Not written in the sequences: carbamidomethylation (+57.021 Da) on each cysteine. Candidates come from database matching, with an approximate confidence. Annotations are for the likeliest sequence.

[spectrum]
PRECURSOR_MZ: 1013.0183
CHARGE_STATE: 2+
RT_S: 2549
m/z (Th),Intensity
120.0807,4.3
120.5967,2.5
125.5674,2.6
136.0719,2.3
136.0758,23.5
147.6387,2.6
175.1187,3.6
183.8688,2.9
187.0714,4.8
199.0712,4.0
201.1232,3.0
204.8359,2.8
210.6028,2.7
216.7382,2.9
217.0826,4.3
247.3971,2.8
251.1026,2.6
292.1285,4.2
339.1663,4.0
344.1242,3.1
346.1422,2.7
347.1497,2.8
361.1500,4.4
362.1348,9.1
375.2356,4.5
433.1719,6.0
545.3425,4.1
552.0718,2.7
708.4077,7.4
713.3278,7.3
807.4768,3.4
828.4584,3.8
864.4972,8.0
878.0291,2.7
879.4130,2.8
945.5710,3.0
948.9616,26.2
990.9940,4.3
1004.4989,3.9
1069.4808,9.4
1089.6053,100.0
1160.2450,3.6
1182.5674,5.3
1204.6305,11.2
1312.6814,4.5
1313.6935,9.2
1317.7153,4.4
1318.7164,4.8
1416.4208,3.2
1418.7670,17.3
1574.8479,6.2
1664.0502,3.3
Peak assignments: y1 +R at 175.1187, y3 +IS at 375.2356, y5 +GI at 545.3425, y6 +Y at 708.4077, y7 +V at 807.4768, y8 +G at 864.4972, y10 +PQ at 1089.6053, y11 +D at 1204.6305, y12 +L at 1317.7153, y13 +T at 1418.7670, y15 +GV at 1574.8479, b2 +ES at 217.0826, b2-H2O at 199.0712, b3-H2O at 362.1348, b4-H2O at 433.1719, parent-NH3++ at 1004.4989, int VT at 201.1232, int SY at 251.1026, int YAG at 292.1285, Y immonium at 136.0758, y12 13C at 1318.7164
Leading candidate: ESYAGVTLDPQGVYGIISR
Estimated confidence: secure
Mods: none; Intensity explained: 63%; Bonds covered: 12 of 18

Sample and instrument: Enzyme: trypsin. Source instrument: Q Exactive.